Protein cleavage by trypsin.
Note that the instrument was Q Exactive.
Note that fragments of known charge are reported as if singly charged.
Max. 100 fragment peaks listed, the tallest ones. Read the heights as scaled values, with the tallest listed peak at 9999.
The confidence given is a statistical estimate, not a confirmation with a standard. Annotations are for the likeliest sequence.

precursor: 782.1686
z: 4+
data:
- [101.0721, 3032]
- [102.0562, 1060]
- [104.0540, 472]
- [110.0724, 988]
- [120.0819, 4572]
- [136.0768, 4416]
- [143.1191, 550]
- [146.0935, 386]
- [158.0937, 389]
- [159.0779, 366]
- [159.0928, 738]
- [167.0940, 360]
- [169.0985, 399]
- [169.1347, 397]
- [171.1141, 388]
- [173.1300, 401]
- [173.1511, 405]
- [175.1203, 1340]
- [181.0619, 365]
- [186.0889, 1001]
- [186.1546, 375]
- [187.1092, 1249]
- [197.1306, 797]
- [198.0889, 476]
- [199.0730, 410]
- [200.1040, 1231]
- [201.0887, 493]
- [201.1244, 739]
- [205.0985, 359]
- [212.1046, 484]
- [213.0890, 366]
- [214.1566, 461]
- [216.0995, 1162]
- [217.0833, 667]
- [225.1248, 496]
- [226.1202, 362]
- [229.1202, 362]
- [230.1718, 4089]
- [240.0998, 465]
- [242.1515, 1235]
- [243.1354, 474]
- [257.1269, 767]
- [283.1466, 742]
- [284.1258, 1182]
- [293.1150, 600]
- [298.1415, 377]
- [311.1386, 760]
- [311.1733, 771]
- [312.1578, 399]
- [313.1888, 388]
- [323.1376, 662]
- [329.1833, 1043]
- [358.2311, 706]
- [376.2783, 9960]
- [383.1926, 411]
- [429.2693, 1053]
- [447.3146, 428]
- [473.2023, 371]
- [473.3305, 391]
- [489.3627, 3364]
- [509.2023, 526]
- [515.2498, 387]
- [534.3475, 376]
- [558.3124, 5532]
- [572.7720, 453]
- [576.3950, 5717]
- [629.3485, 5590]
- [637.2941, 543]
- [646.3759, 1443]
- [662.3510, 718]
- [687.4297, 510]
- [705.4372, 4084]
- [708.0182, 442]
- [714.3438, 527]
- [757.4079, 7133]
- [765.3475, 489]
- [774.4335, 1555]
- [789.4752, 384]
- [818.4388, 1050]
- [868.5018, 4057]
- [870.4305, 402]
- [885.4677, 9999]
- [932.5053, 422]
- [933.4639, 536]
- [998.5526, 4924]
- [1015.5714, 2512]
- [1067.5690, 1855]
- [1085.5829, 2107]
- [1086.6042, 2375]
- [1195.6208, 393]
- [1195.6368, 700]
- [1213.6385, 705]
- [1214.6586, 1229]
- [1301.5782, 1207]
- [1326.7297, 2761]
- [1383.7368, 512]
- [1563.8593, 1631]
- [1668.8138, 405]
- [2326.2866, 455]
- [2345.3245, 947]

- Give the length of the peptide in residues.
  A total of 24 residues.

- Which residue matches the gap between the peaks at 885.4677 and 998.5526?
  Gap 113.0849: leucine or isoleucine (L/I), residue mass 113.0841.

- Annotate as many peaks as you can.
  376.2783 y(1) +K(+229.16), 489.3627 y(2) +L, 576.3950 y(3) +S, 705.4372 y(4) +E, 868.5018 y(5) +Y, 1015.5714 y(6) +F, 1086.6042 y(7) +A, 1214.6586 y(8) +Q, 358.2311 b(1) +(+229.16)-Q, 429.2693 b(2) +A, 558.3124 b(3) +E, 629.3485 b(4) +A, 757.4079 b(5) +Q, 885.4677 b(6) +Q, 998.5526 b(7) +L, 1085.5829 b(8) +S, 1213.6385 b(9) +Q, 1326.7297 b(10) +L, 687.4297 y(4)-H2O, 1067.5690 b(8)-H2O, 1195.6368 b(9)-H2O, 158.0937 int. GQ-CO, 173.1300 int. LS-CO, 186.0889 int. GQ, 198.0889 int. SQ-H2O, 199.0730 int. TD-H2O, 200.1040 int. AQ, 201.0887 int. AE, 201.1244 int. LS, 214.1566 int. QL-CO, 216.0995 int. SQ, 217.0833 int. TD, 229.1202 int. DL, 242.1515 int. QL, 257.1269 int. QQ, 283.1466 int. FY-CO, 293.1150 int. YE, 311.1386 int. FY, 311.1733 int. QLS-H2O, 313.1888 int. QLA, 329.1833 int. QLS, 101.0721 Q immonium, 102.0562 E immonium, 120.0819 F immonium, 136.0768 Y immonium, 230.1718 intact tag

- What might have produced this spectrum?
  {"(+229.16)-QAEAQQLSQLAGQTDLQAFYESLK(+229.16)": 0.99}

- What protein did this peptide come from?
  Periplasmic chaperone PpiD (H16_A1499, Q0KBJ0), residues 601 to 624.

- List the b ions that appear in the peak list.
  b1, b2, b3, b4, b5, b6, b7, b8, b9 and b10.